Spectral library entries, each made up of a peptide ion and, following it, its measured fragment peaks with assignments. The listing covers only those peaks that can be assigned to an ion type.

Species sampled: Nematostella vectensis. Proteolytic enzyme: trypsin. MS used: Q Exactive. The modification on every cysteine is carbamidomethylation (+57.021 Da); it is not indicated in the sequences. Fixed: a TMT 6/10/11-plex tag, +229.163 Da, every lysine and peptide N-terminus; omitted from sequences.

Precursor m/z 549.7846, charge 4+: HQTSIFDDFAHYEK
101.0710	29	imm. Q
110.0713	94	imm. H
120.0806	89	imm. F
136.0753	8	imm. Y
171.0758	10	internal TS-H2O
173.1277	16	internal SI-CO
181.1076	4	internal AH-CO
189.0865	4	internal TS
201.1226	5	internal SI
209.1025	14	internal AH
230.1694	50	whole tag
231.0602	4	internal DD
235.1067	7	internal FD-CO
263.1015	10	internal FD
273.1332	6	internal HY-CO
301.1285	7	internal HY
339.2326	26	a1
356.1695	5	internal FAH
367.2281	100	b1
376.2745	38	y1
378.1281	31	internal FDD
449.1652	5	internal DDFA
467.2912	16	a2
471.1969	4	internal DFAH
487.3079	5	y2-H2O
495.2862	65	b2
505.3169	58	y2
525.1964	4	internal FDDF
578.3222	28	b3-H2O
596.3333	39	b3
655.3724	5	a4
665.3544	61	b4-H2O
668.3787	94	y3
683.3647	38	b4
768.4525	7	a5
778.4372	9	b5-H2O
796.4474	8	b5
805.4374	80	y4
876.4751	21	y5
1023.5447	7	y6
1138.5691	14	y7
1173.5637	6	b8
1253.5958	13	y8
1400.6642	17	y9
Confidence: very high

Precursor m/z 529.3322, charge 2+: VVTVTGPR
112.0868	18	imm. R-NH3
155.0808	7	internal GP
157.1077	4	y1-H2O
158.0915	15	y1-NH3
175.1182	28	y1
201.1226	5	internal VT
230.1692	100	whole tag
255.1440	67	y2-NH3
272.1702	11	y2
301.2424	43	a1
312.1652	54	y3-NH3
329.1924	12	y3
329.2370	55	b1
400.3113	5	a2
413.2125	22	y4-NH3
428.3054	33	b2
430.2387	9	y4
501.3579	3	a3
511.3450	9	b3-H2O
512.2809	3	y5-NH3
520.3246	17	precursor-H2O++
600.4252	10	a4
610.4097	13	b4-H2O
628.4203	38	b4
630.3538	23	y6
701.4733	4	a5
711.4594	8	b5-H2O
729.4201	58	y7
729.4703	20	b5
768.4786	13	b6-H2O
786.4891	33	b6
Confidence: very high

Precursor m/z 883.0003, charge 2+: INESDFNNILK
120.0806	10	imm. F
230.1694	100	whole tag
315.2581	15	a1
343.2532	24	b1
376.2745	48	y1
457.2964	9	b2
489.3585	23	y2
558.3428	7	a3
586.3383	12	b3
602.4425	7	y3
673.3713	2	b4
699.4598	2	y4-NH3
716.4865	7	y4
788.3956	27	b5
830.5272	5	y5
935.4641	7	b6
977.5945	15	y6
1049.5076	10	b7
1135.5555	3	a8
1146.5305	2	b8-NH3
1163.5503	21	b8
1179.6566	6	y8
1276.6339	11	b9
1389.7206	7	b10
1405.7048	2	y10-NH3
1422.7343	10	y10
Confidence: very high